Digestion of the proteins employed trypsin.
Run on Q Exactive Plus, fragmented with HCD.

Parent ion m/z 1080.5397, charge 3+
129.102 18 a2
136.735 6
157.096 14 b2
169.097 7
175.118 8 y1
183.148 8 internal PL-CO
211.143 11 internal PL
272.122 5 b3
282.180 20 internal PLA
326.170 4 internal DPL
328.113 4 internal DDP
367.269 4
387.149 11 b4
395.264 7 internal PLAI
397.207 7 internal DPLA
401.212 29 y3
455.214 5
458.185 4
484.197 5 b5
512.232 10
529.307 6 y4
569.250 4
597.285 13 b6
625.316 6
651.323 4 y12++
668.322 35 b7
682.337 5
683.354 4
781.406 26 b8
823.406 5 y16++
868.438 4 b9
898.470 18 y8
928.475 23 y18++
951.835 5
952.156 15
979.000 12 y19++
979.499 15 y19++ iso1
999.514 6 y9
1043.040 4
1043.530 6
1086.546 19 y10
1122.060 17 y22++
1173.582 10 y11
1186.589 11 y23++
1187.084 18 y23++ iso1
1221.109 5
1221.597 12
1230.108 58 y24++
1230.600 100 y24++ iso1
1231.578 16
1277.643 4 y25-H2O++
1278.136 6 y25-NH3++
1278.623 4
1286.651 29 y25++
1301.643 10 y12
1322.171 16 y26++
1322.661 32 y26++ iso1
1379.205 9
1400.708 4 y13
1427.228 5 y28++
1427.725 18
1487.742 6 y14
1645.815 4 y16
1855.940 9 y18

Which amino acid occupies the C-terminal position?
Arginine, symbol R.

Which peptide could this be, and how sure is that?
GVDDPLAISEASQTPLSASVQSSTPNSAKPER
Confidence: very strong, 99%

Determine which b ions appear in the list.
b2, b3, b4, b5, b6, b7, b8 and b9.

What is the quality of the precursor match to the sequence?
The m/z should be 1080.5391 in theory, so the error is +0.6 ppm.

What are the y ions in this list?
y1, y3, y4, y8, y9, y10, y11, y12, y13, y14, y16, y18, y19, y22, y23, y24, y25, y26 and y28.

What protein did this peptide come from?
Uncharacterized protein (AXG93_2584s1480, A0A176VGN8), residues 776 to 807.